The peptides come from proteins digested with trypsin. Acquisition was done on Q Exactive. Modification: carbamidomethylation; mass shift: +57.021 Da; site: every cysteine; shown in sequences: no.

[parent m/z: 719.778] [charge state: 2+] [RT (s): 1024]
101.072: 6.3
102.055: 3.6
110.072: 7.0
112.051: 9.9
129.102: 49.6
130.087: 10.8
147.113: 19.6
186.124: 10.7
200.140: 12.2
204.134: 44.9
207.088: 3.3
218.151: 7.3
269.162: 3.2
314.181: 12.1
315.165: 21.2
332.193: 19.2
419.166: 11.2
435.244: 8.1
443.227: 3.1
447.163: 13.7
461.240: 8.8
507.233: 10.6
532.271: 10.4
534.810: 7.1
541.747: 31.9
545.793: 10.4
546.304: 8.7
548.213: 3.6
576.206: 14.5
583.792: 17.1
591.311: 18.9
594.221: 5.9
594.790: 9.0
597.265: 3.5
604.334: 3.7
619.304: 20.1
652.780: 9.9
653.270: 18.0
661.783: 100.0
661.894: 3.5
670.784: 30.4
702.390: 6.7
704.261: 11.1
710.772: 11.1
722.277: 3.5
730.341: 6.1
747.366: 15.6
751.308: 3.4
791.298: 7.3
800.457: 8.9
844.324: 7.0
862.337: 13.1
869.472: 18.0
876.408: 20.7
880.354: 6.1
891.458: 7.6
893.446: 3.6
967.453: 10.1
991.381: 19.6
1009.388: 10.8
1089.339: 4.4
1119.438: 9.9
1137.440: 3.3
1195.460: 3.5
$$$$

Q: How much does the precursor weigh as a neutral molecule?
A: Subtract 1.00728 from the m/z and multiply the result by 2: 1437.541 Da.

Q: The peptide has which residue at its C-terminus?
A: Lysine, symbol K.

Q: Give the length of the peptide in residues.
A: Number of residues: 12.

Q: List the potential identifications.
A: EES(+79.97)HEQSAEQGK
Match confidence: 0.99

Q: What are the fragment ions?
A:
| m/z | ion |
|---|---|
| 101.072 | imm(Q) |
| 102.055 | a1 |
| 110.072 | imm(H) |
| 129.102 | y1-H2O |
| 130.087 | y1-NH3 |
| 147.113 | y1 |
| 186.124 | y2-H2O |
| 204.134 | y2 |
| 314.181 | y3-H2O |
| 315.165 | y3-NH3 |
| 332.193 | y3 |
| 443.227 | y4-H2O |
| 461.240 | y4 |
| 507.233 | y9++ |
| 532.271 | y5 |
| 541.747 | y10-H3PO4++ |
| 594.221 | b5-H3PO4 |
| 619.304 | y6 |
| 670.784 | precursor-H3PO4++ |
| 710.772 | precursor-H2O++ |
| 722.277 | b6-H3PO4 |
| 730.341 | y7-NH3 |
| 747.366 | y7 |
| 876.408 | y8 |
| 880.354 | b8-H3PO4 |
| 1009.388 | b9-H3PO4 |
| 1089.339 | b9-H2O |
| 1137.440 | b10-H3PO4 |